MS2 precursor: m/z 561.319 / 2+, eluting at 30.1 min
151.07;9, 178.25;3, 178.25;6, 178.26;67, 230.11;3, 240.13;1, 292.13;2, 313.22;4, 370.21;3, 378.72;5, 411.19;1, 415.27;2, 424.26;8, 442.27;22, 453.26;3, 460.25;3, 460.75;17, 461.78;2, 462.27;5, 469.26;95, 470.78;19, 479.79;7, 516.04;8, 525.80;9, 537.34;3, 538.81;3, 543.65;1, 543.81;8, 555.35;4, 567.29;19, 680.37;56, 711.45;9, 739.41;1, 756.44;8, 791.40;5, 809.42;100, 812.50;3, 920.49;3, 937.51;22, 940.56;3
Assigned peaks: 230.11: TQ internal; 292.13: y2-H2O; 313.22: b3; 411.19: y3; 424.26: b4-H2O; 442.27: b4; 460.25: y7-H2O²⁺; 460.75: y7-NH3²⁺; 461.78: b8-H2O²⁺; 462.27: b8-NH3²⁺; 469.26: y7²⁺; 470.78: b8²⁺; 525.80: y8²⁺; 537.34: b5-H2O; 555.35: b5; 567.29: y4; 680.37: y5; 711.45: b6; 791.40: y6-H2O; 809.42: y6; 812.50: b7; 920.49: y7-NH3; 937.51: y7; 940.56: b8
Top candidate: ALKEIRTQY
Est. probability: 0.99
Modifications: none
Backbone bonds with an ion: 8 of 8
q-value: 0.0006
Protein: Glial fibrillary acidic protein (GFAP, P14136)
Position in protein: 234-242
Species: Homo sapiens
Precursor neutral mass: 1120.623 Da
Order not shown by the fragments: none

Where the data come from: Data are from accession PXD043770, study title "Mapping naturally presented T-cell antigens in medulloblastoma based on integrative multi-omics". Sample organism: Homo sapiens. The sample: material: brain tumor tissue; clinical group: medulloblastoma; extract: HLA class I immunoprecipitation (W6/32). Protease: none. Setup: Orbitrap Fusion Lumos, CID.